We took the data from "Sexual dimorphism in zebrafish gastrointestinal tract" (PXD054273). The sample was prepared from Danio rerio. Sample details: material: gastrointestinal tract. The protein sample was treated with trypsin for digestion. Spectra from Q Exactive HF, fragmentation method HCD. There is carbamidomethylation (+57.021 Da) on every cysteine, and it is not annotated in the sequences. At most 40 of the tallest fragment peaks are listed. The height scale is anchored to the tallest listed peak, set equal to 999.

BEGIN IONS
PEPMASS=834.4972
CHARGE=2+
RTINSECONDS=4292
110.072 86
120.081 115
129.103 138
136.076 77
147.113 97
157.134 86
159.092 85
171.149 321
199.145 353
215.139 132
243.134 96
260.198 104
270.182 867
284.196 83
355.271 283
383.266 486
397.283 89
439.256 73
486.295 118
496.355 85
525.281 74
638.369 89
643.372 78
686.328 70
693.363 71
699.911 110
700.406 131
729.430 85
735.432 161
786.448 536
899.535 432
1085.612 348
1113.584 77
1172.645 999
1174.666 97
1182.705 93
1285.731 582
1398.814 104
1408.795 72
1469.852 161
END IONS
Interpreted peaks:
147.11 y1 +K
260.20 y2 +L
486.30 y4 +PE
729.43 y6 +SR
786.45 y7 +G
899.54 y8 +I
1085.61 y9 +W
1172.65 y10 +S
1285.73 y11 +I
643.37 y11²⁺
1398.81 y12 +I
699.91 y12²⁺
1469.85 y13 +A
735.43 y13²⁺
199.15 b2 +VV
270.18 b3 +A
383.27 b4 +I
496.36 b5 +I
1182.71 b11
1408.80 b13 +PE
129.10 y1-H2O
171.15 a2
355.27 a4
215.14 internal-EL-CO
243.13 internal-EL
284.20 internal-VAI
397.28 internal-VAII
159.09 immonium W
ID: VVAIISWIGSRPELK
Estimated probability: 99%
PTMs: none
Chemical formula: C78H130N20O20
Calculated monoisotopic mass: 1666.9770 Da
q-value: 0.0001
Order taken from the database: S10-R11, P12-E13